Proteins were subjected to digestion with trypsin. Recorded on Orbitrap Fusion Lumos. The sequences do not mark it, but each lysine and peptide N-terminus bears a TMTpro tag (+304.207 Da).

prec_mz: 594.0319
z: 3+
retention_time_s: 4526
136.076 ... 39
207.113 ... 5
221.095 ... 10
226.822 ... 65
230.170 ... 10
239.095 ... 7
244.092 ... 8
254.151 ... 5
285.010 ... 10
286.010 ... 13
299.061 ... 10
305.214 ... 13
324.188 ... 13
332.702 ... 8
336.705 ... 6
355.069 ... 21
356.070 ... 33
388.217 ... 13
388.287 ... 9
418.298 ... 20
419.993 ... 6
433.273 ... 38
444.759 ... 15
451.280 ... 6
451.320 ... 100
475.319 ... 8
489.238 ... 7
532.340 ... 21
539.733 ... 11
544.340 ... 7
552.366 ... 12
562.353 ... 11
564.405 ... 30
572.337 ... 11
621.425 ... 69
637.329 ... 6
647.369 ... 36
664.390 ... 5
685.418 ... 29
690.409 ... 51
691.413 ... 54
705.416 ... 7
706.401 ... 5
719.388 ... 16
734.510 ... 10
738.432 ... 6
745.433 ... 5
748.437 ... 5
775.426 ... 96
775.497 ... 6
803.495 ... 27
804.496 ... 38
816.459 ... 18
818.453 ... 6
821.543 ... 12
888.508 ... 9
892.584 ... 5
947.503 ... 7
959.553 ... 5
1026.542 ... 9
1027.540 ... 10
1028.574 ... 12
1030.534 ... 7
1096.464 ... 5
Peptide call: QVDQLASLGIK - very high
PTMs: only the fixed ones | Formula: C67[13C]14H140N16[15N]4O23 | Precursor mass error: -0.7 ppm | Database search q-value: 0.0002 | Precursor neutral mass: 1779.074 Da
Annotation:
intact tag: 305.214
b1: 433.273
y1: 451.320
b2: 532.340
y2: 564.405
y3: 621.425
b3: 647.369
y4: 734.510
b4: 775.426
y5: 821.543
b5: 888.508
y6: 892.584
b6: 959.553
b7-H2O: 1028.574